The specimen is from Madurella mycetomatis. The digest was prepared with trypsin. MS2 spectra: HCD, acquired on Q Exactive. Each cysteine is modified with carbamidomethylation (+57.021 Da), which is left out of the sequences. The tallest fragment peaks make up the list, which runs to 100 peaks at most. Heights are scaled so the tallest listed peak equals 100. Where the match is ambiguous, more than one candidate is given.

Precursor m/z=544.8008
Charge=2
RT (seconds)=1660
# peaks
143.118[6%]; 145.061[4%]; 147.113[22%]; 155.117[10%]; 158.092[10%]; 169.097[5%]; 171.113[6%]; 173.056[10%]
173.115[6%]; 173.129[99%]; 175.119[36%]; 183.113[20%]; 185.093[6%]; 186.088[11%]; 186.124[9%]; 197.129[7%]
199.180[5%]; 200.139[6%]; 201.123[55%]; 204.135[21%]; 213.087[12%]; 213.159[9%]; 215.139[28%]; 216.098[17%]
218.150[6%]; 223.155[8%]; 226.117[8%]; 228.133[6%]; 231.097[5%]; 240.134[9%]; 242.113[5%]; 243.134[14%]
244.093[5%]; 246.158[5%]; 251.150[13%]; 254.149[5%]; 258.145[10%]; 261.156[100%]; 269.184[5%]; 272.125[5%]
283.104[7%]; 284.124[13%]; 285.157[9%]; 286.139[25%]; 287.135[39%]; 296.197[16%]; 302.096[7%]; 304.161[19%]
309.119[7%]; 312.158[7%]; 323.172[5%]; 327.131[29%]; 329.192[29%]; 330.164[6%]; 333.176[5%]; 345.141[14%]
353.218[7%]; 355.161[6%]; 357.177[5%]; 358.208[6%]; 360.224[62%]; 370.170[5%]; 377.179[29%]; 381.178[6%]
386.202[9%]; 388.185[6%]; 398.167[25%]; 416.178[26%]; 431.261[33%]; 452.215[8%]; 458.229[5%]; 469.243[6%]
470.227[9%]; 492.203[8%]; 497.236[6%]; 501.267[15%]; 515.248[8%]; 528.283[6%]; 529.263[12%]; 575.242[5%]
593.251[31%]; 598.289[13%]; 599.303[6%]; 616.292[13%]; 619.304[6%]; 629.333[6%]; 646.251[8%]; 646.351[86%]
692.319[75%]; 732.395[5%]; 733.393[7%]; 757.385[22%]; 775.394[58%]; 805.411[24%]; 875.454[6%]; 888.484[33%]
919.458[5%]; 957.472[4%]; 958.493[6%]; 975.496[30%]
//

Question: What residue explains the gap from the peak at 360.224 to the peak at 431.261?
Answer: Peak-to-peak difference 71.037; matches alanine (A), residue mass 71.037.

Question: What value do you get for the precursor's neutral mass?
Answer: Taking the proton mass 1.00728 off the m/z and then multiplying by 2 gives 1087.587 Da.

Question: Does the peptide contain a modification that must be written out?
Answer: No.

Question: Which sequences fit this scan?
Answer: LSLETNAVGGK (confidence 0.99)

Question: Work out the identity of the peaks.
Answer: y(3) at 261.156, a(2) at 173.129, y(7) at 646.351, y(4) at 360.224, y(8) at 775.394, b(2) at 201.123, TNA internal at 287.135, y(5) at 431.261, y(9) at 888.484, ETN-H2O internal at 327.131, LE-CO internal at 215.139, ETNA internal at 416.178, y(8)-H2O at 757.385, y(1) at 147.113, y(2) at 204.135, b(2)-H2O at 183.113, TN internal at 216.098, b(3)-H2O at 296.197, LE internal at 243.134, ETN internal at 345.141, ET-H2O internal at 213.087, NA internal at 186.088, NA-CO internal at 158.092, y(2)-H2O at 186.124, TNAV internal at 386.202, NAV internal at 285.157, SLE-H2O internal at 312.158, AV-CO internal at 143.118, SLE internal at 330.164, y(10)-NH3 at 958.493, AV internal at 171.113, y(6)-NH3 at 528.283, AVG internal at 228.133, ET internal at 231.097

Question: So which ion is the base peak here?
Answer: Ion: y(3). m/z: 261.156. Corresponds to the last 3 residues (GGK), charge 1+.

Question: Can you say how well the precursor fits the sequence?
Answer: The calculated value is m/z 544.8009, and the resulting error is -0.3 ppm.